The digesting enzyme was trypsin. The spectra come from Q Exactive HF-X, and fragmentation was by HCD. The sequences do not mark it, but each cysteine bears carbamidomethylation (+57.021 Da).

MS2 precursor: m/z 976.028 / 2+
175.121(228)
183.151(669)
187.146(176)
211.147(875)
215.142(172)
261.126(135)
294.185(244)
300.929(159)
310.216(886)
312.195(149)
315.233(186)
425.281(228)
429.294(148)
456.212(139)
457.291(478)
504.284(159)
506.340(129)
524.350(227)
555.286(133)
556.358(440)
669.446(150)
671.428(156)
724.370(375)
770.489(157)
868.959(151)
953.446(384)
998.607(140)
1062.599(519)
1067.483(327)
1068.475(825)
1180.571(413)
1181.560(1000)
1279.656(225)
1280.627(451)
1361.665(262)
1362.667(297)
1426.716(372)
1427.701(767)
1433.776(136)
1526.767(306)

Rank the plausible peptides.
{"LTPIVFVIN[+0.9840]NDGYTVER": "99%"}

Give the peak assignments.
* 175.121 = y1+
* 183.151 = internal PI-CO
* 187.146 = a2+
* 211.147 = internal PI
* 215.142 = b2+
* 294.185 = b3-H2O+
* 310.216 = internal PIV
* 312.195 = b3+
* 425.281 = b4+
* 504.284 = y4+
* 506.340 = b5-H2O+
* 524.350 = b5+
* 556.358 = internal PIVFV
* 669.446 = internal PIVFVI
* 671.428 = b6+
* 724.370 = y6+
* 770.489 = b7+
* 868.959 = y15++
* 953.446 = y8+
* 998.607 = b9+
* 1068.475 = y9+
* 1181.560 = y10+
* 1280.627 = y11+
* 1427.701 = y12+
* 1526.767 = y13+

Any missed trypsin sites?
The peptide contains none.

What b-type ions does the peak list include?
b2, b3, b4, b5, b6, b7 and b9.